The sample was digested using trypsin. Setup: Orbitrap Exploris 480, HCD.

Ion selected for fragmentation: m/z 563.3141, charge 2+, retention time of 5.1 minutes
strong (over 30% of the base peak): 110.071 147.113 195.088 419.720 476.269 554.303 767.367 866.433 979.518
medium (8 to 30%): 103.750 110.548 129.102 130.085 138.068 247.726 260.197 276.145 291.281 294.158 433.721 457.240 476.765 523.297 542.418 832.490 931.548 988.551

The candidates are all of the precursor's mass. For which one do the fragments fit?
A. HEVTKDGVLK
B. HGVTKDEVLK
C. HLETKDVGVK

Pick B, HGVTKDEVLK.

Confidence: very high, 99%
Matched peaks: 110.071 -> immonium H, 979.518 -> b9, 767.367 -> b7, 866.433 -> b8, 195.088 -> b2, 147.113 -> y1, 554.303 -> p-H2O++, 433.721 -> b8++, 260.197 -> y2, 129.102 -> y1-H2O, 931.548 -> y8, 294.158 -> b3, 130.085 -> y1-NH3, 276.145 -> b3-H2O, 523.297 -> b5